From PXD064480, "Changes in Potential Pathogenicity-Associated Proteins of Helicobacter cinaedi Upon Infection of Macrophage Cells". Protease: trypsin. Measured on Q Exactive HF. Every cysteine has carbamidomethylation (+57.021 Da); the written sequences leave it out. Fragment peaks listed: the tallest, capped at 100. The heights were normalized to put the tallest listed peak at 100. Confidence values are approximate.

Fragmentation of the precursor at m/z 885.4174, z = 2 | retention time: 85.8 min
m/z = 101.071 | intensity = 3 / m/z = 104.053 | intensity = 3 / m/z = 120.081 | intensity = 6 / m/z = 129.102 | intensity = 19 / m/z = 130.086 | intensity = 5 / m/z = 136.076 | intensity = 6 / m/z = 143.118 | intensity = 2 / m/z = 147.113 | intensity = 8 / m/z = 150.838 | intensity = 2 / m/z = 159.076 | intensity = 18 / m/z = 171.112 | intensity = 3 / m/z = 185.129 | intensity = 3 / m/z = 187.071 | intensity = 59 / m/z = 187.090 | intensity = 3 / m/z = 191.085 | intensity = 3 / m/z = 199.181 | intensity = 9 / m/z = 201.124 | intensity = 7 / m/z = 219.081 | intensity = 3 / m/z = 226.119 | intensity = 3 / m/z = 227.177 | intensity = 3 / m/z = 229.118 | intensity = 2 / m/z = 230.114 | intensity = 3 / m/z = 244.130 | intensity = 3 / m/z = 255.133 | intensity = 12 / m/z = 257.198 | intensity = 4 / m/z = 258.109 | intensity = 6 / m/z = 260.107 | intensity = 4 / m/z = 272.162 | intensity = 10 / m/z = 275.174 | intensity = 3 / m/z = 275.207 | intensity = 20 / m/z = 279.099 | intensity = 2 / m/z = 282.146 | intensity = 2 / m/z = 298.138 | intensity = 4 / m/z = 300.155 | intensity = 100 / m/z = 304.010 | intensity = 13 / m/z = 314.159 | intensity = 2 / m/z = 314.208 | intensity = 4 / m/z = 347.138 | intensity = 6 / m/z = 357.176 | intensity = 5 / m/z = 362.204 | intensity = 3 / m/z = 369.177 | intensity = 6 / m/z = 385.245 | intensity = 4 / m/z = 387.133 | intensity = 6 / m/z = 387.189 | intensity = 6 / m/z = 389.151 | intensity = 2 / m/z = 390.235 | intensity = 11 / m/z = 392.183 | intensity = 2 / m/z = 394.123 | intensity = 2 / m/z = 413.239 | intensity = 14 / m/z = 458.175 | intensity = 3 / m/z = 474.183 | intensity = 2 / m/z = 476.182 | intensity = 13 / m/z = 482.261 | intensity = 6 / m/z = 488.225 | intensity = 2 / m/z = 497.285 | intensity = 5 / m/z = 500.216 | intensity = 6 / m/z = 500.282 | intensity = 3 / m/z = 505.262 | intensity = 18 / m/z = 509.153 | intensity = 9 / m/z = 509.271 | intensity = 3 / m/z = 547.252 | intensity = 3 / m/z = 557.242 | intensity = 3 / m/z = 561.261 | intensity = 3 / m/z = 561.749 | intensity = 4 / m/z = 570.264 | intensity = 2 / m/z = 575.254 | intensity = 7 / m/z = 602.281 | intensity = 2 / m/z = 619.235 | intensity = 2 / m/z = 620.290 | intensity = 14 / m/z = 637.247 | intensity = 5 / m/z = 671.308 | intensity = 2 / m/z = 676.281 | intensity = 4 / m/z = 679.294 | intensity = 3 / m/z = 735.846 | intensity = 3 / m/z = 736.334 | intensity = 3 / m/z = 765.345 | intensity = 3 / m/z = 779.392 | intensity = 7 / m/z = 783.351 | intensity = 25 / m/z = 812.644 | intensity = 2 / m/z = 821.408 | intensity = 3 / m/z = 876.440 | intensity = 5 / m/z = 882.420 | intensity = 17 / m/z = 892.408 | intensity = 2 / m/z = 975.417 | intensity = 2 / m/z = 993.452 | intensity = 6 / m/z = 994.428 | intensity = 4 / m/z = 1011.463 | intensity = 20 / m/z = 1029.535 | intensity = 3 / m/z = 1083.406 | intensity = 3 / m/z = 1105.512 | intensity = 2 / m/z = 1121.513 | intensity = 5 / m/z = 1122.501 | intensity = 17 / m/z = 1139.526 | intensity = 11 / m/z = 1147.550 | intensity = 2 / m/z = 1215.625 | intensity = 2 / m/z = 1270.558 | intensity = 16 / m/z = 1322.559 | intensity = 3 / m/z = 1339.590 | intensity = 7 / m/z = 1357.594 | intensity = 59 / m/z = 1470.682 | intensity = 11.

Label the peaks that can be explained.
147.113 y1 +K | 275.207 y2 +K | 390.235 y3 +D | 505.262 y4 +D | 620.290 y5 +D | 783.351 y6 +Y | 882.420 y7 +V | 1011.463 y8 +E | 1139.526 y9 +Q | 570.264 y9²⁺ | 1270.558 y10 +M | 1357.594 y11 +S | 679.294 y11²⁺ | 1470.682 y12 +I | 735.846 y12²⁺ | 187.071 b2 +DA | 300.155 b3 +L | 413.239 b4 +I | 129.102 y1-H2O | 130.086 y1-NH3 | 257.198 y2-H2O | 602.281 y5-H2O | 765.345 y6-H2O | 993.452 y8-H2O | 994.428 y8-NH3 | 1121.513 y9-H2O | 1122.501 y9-NH3 | 561.261 y9-H2O²⁺ | 561.749 y9-NH3²⁺ | 1339.590 y11-H2O | 282.146 b3-H2O | 482.261 b5-H2O | 159.076 a2 | 272.162 a3 | 385.245 a4 | 185.129 AL internal | 191.085 SM-CO internal | 199.181 LI-CO internal | 201.124 IS internal | 219.081 SM internal | 227.177 LI internal | 229.118 EV internal | 230.114 QE-CO internal | 244.130 DK internal | 258.109 QE internal | 260.107 MQ internal | 279.099 YD internal | 314.208 LIS internal | 347.138 SMQ internal | 357.176 QEV internal | 389.151 MQE internal | 392.183 EVY internal | 394.123 YDD internal | 474.183 DDDK internal | 476.182 SMQE internal | 509.153 YDDD internal | 101.071 imm Q | 104.053 imm M | 136.076 imm Y

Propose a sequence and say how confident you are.
DALISMQEVYDDDKK, confident, 99%

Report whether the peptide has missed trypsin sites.
Yes: after K14 (1 in all).